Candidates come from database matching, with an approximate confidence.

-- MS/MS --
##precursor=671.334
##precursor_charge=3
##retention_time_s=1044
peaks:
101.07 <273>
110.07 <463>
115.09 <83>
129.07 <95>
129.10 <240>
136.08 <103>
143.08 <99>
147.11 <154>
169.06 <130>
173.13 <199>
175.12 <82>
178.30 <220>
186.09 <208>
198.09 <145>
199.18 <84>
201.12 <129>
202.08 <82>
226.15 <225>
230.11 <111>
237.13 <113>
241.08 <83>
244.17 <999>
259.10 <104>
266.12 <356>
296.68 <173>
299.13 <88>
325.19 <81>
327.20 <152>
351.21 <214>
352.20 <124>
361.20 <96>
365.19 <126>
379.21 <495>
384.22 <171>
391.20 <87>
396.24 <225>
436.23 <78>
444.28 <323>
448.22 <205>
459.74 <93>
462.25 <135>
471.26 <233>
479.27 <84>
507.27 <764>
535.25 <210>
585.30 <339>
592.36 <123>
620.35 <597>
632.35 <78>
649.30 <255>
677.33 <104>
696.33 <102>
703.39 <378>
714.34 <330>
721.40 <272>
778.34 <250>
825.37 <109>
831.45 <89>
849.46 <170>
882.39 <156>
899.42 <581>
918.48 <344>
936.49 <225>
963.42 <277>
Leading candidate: AAVHQLTQSLGQENSGM[+15.9949]PK
Match confidence: high
Modifications: oxidation on M17 | Molecular formula: C83H138N26O30S | Calculated monoisotopic mass: 2010.9793 Da | Species: Scylla paramamosain | Precursor neutral mass: 2010.980 Da
Annotated peaks: 101.07: immonium Q; 110.07: immonium H; 115.09: a2; 129.10: y1-H2O; 143.08: b2; 147.11: y1; 173.13: internal SL-CO; 186.09: internal GQ; 201.12: internal SL; 202.08: internal NS; 226.15: y2-H2O; 230.11: internal TQ; 237.13: internal VH; 244.17: y2; 259.10: internal NSG; 266.12: internal HQ; 327.20: y3-CH4SO; 351.21: a4; 352.20: b7-H2O^2; 361.20: b7^2; 365.19: internal VHQ; 379.21: b4; 384.22: y4-CH4SO; 391.20: y3; 436.23: internal AVHQ; 448.22: y4; 459.74: b9-H2O^2; 471.26: y5-CH4SO; 479.27: a5; 507.27: b5; 535.25: y5; 585.30: y6-CH4SO; 592.36: a6; 620.35: b6; 649.30: y6; 703.39: b7-H2O; 714.34: y7-CH4SO; 721.40: b7; 778.34: y7; 831.45: b8-H2O; 849.46: b8; 899.42: y9-CH4SO; 918.48: b9-H2O; 936.49: b9; 963.42: y9

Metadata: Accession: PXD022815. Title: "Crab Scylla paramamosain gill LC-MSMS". The biological source of the sample is Scylla paramamosain. Proteins were digested with trypsin. Instrument used: Orbitrap Fusion Lumos. Fragmentation used: HCD.